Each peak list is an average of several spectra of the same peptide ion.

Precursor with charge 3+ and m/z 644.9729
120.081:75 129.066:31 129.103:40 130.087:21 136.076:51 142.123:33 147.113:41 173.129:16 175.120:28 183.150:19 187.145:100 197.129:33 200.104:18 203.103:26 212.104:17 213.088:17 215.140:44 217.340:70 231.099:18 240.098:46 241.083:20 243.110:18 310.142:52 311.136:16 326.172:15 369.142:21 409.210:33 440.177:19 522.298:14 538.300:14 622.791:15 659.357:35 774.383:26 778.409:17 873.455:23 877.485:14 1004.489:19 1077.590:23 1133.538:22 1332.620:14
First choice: ITEQEAQEMVDHLVM[Dioxidation]K
Posterior probability: 99%
Mods: dioxidation on M15
Chemical formula: C80H133N21O30S2
Calculated mass: 1931.8969 Da
Bond coverage: 11 of 15
Order taken from the database: I1-T2, E3-E5, A6-Q7
Ions assigned: 147.113 y1; 310.142 y2; 409.210 y3; 522.298 y4; 659.357 y5; 774.383 y6; 873.455 y7; 1004.489 y8; 1133.538 y9; 1332.620 y11; 215.140 b2; 129.103 y1-H2O; 130.087 y1-NH3; 622.791 y10-NH3(2+); 197.129 b2-H2O; 326.172 b3-H2O; 187.145 a2; 200.104 AQ internal; 203.103 TE-CO internal; 213.088 TE-H2O internal; 231.099 TE internal

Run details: The specimen is from Escherichia coli. The experiment used HCD for fragmentation.